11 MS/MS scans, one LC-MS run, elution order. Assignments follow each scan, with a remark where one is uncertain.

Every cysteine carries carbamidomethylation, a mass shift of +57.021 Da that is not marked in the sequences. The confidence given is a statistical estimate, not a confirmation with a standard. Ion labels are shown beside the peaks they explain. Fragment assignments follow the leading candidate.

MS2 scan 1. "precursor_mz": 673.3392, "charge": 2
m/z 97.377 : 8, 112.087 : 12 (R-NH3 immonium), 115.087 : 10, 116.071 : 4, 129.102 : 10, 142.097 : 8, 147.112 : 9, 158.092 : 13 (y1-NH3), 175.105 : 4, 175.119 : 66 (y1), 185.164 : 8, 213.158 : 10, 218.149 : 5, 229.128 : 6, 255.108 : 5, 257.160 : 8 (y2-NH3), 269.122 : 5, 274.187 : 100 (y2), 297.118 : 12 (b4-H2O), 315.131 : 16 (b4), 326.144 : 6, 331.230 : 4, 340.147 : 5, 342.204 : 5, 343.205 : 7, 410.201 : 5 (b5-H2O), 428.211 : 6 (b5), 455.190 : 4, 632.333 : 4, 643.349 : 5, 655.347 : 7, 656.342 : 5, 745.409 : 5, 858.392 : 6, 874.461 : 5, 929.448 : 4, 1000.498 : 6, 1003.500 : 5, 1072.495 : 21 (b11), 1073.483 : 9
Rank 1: AGDALACLGGWVR (45%)
Measured neutral mass: 1344.664 Da

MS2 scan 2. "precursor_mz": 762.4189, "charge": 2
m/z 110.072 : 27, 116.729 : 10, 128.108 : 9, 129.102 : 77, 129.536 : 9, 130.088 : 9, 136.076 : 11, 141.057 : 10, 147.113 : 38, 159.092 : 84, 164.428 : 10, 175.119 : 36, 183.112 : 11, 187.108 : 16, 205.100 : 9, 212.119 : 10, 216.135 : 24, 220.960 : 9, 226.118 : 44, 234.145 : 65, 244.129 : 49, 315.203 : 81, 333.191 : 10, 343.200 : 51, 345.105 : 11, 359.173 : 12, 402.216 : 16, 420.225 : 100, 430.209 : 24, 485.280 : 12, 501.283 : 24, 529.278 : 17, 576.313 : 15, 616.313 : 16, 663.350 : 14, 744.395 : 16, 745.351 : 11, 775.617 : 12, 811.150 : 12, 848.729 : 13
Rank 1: no reliable match
Measured neutral mass: 1522.823 Da

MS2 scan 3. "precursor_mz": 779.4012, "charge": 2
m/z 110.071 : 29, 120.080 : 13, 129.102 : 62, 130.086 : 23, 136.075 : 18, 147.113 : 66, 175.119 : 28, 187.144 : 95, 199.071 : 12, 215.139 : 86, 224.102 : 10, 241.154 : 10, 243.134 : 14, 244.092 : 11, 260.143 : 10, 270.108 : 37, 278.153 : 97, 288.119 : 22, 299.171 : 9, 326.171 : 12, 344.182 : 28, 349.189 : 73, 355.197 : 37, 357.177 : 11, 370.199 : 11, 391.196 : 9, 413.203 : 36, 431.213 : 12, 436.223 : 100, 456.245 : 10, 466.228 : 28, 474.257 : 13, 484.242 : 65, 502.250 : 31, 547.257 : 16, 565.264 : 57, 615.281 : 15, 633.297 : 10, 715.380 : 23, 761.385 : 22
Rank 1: unidentified
Measured neutral mass: 1556.788 Da

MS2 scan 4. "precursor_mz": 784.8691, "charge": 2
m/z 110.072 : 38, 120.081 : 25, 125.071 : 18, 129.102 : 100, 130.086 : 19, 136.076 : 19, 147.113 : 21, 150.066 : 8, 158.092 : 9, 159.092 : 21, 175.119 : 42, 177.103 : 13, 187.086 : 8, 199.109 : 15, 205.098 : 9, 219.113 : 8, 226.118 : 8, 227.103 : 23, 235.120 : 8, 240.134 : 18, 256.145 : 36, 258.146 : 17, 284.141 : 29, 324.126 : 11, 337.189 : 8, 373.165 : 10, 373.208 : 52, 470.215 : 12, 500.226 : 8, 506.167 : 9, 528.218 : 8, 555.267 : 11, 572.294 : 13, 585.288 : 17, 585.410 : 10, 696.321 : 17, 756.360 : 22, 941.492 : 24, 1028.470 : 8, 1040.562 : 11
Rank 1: no confident match
Measured neutral mass: 1567.724 Da

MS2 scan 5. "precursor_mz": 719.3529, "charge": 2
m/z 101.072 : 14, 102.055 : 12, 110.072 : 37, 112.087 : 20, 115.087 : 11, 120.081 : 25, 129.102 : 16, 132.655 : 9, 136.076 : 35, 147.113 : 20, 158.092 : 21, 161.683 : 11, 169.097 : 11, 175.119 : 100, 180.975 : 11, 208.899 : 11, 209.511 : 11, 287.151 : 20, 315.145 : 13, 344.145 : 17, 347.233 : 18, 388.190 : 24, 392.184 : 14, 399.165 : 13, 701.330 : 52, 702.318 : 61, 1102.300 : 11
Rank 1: no reliable match
Measured neutral mass: 1436.691 Da

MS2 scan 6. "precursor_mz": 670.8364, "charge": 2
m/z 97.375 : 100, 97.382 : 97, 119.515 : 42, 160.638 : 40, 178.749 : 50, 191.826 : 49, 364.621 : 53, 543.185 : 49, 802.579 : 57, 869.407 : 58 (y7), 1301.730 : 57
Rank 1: IMNIDKFMNSK (45%)
Measured neutral mass: 1339.658 Da

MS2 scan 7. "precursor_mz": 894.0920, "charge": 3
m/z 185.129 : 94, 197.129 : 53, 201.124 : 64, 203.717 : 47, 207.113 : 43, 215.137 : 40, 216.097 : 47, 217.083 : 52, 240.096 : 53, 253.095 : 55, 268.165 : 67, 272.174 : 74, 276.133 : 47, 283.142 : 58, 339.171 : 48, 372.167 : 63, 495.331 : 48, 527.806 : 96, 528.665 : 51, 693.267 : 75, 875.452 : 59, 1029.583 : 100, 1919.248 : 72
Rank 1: none found
Measured neutral mass: 2679.254 Da

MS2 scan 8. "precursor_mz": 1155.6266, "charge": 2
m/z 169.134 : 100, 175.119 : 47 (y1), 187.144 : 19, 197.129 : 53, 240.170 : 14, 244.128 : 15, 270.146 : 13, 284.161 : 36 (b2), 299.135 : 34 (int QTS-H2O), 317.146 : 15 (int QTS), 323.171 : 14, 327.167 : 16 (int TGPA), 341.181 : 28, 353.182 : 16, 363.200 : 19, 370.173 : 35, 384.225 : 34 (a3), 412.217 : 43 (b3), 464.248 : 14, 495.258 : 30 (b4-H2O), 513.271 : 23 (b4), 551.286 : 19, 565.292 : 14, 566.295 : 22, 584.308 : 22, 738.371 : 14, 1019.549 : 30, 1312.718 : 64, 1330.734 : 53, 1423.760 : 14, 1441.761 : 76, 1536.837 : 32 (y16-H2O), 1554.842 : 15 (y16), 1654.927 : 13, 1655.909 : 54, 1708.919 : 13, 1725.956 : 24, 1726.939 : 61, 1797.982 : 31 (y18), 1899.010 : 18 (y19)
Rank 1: [+42.0106]-LQQTSRTAAPRQGAFGTGPAPR (60%)
Measured neutral mass: 2309.239 Da

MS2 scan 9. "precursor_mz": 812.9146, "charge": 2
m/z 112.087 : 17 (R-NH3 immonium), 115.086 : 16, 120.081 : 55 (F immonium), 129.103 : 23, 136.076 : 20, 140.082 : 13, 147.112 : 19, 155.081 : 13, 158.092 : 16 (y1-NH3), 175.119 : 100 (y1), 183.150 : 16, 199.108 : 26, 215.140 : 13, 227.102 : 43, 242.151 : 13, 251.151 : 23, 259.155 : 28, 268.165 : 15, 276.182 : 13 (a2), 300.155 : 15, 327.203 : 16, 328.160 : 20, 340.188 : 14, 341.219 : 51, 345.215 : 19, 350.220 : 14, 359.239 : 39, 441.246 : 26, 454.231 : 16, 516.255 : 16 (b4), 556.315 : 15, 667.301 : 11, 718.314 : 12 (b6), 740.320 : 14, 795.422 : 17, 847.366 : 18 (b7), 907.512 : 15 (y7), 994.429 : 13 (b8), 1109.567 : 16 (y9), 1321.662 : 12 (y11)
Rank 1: RFPDSDEFVLMLR (90%)
Elemental formula: C73H113N19O21S; Measured neutral mass: 1623.815 Da

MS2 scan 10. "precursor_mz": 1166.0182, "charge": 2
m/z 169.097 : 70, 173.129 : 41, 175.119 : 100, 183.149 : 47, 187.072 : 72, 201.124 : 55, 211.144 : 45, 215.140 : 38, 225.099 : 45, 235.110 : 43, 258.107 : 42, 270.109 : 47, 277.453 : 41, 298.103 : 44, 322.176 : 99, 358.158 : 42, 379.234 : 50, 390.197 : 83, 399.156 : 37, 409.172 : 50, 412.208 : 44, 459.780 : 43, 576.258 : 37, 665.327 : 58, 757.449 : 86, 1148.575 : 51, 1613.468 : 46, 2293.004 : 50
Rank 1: not identified
Measured neutral mass: 2330.022 Da

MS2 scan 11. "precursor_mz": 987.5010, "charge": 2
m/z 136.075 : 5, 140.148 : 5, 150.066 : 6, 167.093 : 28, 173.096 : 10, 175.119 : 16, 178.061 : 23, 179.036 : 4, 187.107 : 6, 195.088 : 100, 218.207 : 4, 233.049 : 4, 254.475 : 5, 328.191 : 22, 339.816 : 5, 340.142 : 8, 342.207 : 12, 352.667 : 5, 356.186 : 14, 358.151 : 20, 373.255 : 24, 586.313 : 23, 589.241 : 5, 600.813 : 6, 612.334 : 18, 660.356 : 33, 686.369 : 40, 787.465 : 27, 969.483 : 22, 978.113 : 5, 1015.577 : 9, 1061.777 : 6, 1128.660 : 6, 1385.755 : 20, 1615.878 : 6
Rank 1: none found
Measured neutral mass: 1972.987 Da

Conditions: The sample was prepared from Chlamydomonas reinhardtii. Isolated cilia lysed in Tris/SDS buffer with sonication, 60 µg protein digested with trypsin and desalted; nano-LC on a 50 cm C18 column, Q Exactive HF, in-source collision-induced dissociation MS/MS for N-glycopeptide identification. Sample conditions: strain: M32; genotype: wild type; material: isolated cilia. Peptides were produced with trypsin as the protease. These are HCD spectra acquired on Q Exactive HF.